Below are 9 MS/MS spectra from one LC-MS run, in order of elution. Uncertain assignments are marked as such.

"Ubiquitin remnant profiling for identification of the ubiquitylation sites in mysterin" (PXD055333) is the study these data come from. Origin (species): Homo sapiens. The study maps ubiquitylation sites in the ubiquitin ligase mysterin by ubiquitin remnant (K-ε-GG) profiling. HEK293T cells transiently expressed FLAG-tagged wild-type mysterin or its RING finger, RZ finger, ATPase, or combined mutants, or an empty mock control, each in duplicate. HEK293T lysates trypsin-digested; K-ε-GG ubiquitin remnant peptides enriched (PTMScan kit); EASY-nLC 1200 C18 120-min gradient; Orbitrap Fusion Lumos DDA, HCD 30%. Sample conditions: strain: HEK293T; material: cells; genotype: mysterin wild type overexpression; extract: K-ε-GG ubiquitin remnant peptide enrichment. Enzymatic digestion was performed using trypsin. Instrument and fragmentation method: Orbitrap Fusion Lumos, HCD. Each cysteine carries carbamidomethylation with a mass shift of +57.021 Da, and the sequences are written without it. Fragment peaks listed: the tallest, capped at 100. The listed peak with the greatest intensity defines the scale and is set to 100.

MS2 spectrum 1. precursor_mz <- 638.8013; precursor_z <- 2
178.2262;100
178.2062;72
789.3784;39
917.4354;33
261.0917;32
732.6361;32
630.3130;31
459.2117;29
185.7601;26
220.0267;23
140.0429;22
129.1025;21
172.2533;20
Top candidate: EMVQEDQK[GG]R, high, 90%
Peak annotations:
789.38 y5
917.44 y6
261.09 b2

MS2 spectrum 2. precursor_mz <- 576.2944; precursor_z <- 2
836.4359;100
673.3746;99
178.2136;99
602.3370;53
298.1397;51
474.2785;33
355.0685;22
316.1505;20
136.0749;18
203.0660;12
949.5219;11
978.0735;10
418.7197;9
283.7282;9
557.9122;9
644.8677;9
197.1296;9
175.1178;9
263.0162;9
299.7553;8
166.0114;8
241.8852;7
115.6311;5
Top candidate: DSLYAQGK[GG]R, very high, 99%
Peak annotations:
175.12 y1
474.28 y3
602.34 y4
673.37 y5
836.44 y6
418.72 y6²⁺
949.52 y7
203.07 b2
316.15 b3
298.14 b3-H2O
136.07 immonium Y

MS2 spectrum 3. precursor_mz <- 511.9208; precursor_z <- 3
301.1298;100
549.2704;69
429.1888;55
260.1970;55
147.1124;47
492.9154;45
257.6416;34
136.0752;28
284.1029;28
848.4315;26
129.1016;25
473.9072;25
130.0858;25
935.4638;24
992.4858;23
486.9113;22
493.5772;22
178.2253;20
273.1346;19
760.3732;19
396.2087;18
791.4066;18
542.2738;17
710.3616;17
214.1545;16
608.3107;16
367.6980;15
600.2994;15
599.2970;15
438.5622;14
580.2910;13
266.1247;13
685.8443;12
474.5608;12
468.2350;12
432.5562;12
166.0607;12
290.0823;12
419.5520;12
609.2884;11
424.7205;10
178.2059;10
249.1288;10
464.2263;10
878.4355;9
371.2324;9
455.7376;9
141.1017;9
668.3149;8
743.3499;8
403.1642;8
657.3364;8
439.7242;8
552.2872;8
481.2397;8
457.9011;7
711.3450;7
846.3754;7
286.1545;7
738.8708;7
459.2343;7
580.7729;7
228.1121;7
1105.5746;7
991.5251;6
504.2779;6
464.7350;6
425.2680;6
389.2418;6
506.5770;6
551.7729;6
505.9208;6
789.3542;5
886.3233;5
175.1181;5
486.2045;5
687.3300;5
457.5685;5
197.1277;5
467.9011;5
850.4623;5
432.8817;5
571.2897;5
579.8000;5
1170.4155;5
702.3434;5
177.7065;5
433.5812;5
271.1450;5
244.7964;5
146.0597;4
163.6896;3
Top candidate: YHQIGSGK[GG]CEIK, very high, 99%
Peak annotations:
147.11 y1
260.20 y2
389.24 y3
549.27 y4
791.41 y5
396.21 y5²⁺
848.43 y6
424.72 y6²⁺
935.46 y7
468.24 y7²⁺
992.49 y8
1105.57 y9
685.84 y11²⁺
457.57 y11³⁺
301.13 b2
429.19 b3
542.27 b4
599.30 b5
743.35 b7
129.10 y1-H2O
130.09 y1-NH3
371.23 y3-H2O
459.23 y7-H2O²⁺
608.31 y10-H2O²⁺
668.31 b6-H2O
273.13 a2
505.92 precursor-H2O³⁺
266.12 HQ internal
290.08 CE internal
403.16 CEI internal
136.08 immonium Y
457.90 y11³⁺ isotope

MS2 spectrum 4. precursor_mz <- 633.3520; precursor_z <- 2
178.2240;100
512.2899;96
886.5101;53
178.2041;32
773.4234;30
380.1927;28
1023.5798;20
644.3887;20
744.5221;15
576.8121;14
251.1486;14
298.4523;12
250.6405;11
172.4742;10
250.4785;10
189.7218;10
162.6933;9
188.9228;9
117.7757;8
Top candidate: LEHLEK[GG]QVR, very high, 99%
Peak annotations:
644.39 y4
773.42 y5
886.51 y6
1023.58 y7
512.29 y7²⁺
576.81 y8²⁺
380.19 b3
251.15 HL internal

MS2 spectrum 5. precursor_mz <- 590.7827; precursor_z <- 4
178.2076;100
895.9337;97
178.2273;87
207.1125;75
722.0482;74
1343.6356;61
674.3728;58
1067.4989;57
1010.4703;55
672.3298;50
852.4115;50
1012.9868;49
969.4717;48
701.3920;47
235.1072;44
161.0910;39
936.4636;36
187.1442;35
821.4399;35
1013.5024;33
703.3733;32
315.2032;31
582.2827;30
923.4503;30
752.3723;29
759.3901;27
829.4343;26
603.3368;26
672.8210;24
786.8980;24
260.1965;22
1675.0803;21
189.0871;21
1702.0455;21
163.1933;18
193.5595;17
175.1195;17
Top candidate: STFSFSMTKPSEK[GG]ESEQPAK, high, 85%; else none of these, very low, 15%
Peak annotations:
315.20 y3
1343.64 y11
672.33 y11²⁺
786.90 y13²⁺
852.41 y14²⁺
895.93 y15²⁺
969.47 y16²⁺
1012.99 y17²⁺
189.09 b2
1013.50 y8-NH3
161.09 a2

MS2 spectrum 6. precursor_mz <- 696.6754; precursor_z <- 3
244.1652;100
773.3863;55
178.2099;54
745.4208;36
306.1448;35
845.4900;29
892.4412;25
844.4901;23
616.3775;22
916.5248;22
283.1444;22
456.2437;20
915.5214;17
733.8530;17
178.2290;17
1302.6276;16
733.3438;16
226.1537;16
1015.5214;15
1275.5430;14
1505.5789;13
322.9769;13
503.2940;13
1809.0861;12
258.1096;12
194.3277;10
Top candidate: AAYFGIYDTAK[GG]GM[Oxidation]LPDPK, high, 90%
Peak annotations:
244.17 y2
456.24 y4
773.39 y7
1015.52 y8
1302.63 y11
733.34 y12²⁺
306.14 b3
226.15 y2-H2O

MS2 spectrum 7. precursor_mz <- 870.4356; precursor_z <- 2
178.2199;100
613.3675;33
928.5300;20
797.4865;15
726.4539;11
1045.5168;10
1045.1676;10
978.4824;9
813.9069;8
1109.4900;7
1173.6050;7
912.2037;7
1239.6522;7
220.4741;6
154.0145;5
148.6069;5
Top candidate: [Gln->pyro-Glu]-QAEEEK[GG]MALPELVR, high, 90%
Peak annotations:
613.37 y5
726.45 y6
797.49 y7
928.53 y8
1109.49 b9-H2O

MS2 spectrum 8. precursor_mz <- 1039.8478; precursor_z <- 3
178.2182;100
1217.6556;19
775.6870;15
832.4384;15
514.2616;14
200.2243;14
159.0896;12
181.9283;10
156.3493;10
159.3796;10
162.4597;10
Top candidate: FFENYNQSLEK[GG]WSLSQAVTGLIDTGR, low, 60%; else none of these, low, 40%
Peak annotations:
832.44 y8
1217.66 y12
159.09 immonium W

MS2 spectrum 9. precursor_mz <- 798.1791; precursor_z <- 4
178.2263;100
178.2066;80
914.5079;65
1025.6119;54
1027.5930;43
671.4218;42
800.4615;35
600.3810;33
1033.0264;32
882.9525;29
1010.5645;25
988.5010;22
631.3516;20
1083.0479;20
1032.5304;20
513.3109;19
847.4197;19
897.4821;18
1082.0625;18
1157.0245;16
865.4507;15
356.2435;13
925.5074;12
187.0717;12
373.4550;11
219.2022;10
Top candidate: EGLPVALDK[GG]HILGFDTGDAVLNEAAQILR, high, 90%
Peak annotations:
600.38 y5
671.42 y6
800.46 y7
914.51 y8
1027.59 y9
187.07 b2
1032.53 b19²⁺
1082.06 b20²⁺
897.48 y8-NH3
1010.56 y9-NH3
988.50 b18-NH3²⁺
1033.03 b19²⁺ isotope